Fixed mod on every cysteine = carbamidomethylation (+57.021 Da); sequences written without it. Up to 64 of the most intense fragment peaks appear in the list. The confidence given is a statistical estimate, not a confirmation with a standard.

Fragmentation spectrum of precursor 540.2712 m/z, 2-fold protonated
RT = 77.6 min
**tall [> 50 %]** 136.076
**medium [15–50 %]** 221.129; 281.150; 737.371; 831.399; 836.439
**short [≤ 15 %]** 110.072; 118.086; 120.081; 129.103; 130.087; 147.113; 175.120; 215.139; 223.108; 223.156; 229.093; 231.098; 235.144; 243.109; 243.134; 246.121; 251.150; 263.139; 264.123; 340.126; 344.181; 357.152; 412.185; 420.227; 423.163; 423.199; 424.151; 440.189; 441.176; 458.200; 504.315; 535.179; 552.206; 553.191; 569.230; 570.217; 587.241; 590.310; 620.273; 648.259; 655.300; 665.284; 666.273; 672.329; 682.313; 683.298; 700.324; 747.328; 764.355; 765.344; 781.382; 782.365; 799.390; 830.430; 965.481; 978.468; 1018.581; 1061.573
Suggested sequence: NNQTELVYV [99%]
Calculated monoisotopic mass: 1078.5295 Da; Error: -1.5 ppm; Bond coverage: 7 of 8; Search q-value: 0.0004; Precursor neutral mass: 1078.528 Da; Order taken from the database: none
Identified fragments: y1 = 118.086, imm(Y) = 136.076, internal-EL-CO = 215.139, b2 = 229.093, internal-TE = 231.098, internal-NQ = 243.109, internal-EL = 243.134, y2-H2O = 263.139, y2 = 281.150, b3-NH3 = 340.126, internal-TEL = 344.181, b3 = 357.152, b4-H2O = 440.189, b4-NH3 = 441.176, b4 = 458.200, b5-H2O = 569.230, b5-NH3 = 570.217, b5 = 587.241, a6 = 672.329, b6-H2O = 682.313, b6-NH3 = 683.298, b6 = 700.324, b7-H2O = 781.382, b7-NH3 = 782.365, b7 = 799.390

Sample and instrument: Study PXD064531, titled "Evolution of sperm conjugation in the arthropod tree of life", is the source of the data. Sample conditions: organism: Cuerna striata; material: spermatostyles (pooled from several males); extract: SDS-PAGE gel slice, in-gel tryptic digest; fraction: gel slice 4. Digested with trypsin. The peptides were measured on Orbitrap Fusion Lumos.